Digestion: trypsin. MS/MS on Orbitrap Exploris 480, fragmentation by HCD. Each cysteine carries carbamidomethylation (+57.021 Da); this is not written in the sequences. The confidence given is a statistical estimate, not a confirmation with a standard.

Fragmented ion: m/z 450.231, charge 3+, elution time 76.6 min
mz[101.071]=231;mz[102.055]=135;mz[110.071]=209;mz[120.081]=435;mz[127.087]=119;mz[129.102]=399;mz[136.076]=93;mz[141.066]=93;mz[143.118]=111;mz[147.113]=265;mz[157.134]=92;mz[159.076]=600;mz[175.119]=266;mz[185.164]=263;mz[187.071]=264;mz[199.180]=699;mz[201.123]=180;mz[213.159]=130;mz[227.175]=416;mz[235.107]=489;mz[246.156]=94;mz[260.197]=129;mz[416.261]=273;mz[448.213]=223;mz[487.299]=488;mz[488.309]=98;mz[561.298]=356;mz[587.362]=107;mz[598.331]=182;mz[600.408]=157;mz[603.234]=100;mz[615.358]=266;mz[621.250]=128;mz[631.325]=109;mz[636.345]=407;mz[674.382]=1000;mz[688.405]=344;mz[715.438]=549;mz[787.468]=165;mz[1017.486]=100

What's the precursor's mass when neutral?
By the relation M = (m/z − 1.00728) × 3, M is 1347.671 Da.

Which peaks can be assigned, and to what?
{"175.119": "y1", "246.156": "y2", "416.261": "y4", "487.299": "y5", "615.358": "y6", "235.107": "b2", "621.250": "b6", "598.331": "y6-NH3", "603.234": "b6-H2O", "101.071": "Imm-Q", "102.055": "Imm-E", "120.081": "Imm-F"}

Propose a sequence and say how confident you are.
FSEDAAIQAGLAR, probability 99%

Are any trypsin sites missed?
Zero.

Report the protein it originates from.
Acetyl-coenzyme A carboxylase carboxyl transferase subunit alpha (accA, Q1MB43, Rhizobium johnstonii), residues 92 to 104; the same sequence is also encoded elsewhere (other genes: 1).

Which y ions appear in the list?
y1, y2, y4, y5 and y6.